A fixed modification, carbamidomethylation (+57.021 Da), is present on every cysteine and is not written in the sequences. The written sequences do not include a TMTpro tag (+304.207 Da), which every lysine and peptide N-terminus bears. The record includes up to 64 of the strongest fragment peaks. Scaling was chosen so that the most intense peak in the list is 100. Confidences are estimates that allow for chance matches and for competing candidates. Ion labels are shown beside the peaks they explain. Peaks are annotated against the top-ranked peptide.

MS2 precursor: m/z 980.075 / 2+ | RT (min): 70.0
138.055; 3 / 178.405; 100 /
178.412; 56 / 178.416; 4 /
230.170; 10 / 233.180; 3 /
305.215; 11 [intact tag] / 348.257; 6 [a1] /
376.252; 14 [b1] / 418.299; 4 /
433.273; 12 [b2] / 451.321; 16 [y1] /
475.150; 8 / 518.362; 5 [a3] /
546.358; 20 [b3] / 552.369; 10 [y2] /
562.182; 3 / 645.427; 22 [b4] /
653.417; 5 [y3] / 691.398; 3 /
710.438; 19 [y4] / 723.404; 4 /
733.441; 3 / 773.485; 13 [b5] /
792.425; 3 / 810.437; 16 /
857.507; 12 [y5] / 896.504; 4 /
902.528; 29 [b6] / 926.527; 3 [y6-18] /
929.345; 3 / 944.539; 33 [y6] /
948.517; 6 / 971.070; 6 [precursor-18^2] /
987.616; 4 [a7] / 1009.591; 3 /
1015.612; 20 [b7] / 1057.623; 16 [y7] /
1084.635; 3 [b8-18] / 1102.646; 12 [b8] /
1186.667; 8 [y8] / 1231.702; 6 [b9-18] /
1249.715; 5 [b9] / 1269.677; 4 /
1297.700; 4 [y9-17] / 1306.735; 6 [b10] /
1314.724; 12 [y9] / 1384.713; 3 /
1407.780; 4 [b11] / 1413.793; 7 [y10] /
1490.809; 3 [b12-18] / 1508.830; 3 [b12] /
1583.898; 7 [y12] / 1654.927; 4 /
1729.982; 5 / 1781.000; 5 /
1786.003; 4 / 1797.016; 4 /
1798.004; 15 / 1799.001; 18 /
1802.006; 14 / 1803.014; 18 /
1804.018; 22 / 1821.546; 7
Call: AGLVQEISFGTTK
Confidence: 99%
Lower-ranked matches: none close
Modified residues: only the fixed ones
Share of listed intensity explained: 50%
Bond coverage: 12 of 12
From protein: T-complex protein 1 subunit epsilon (CCT5, P48643)
Position in protein: 356-368
Termini: one end was not made by the enzyme
Residues whose order the peaks leave open: none

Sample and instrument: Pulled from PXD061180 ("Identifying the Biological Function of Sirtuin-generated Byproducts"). The sample was obtained from Homo sapiens. The protease used was trypsin. How were the spectra acquired? On Orbitrap Fusion Lumos, using HCD.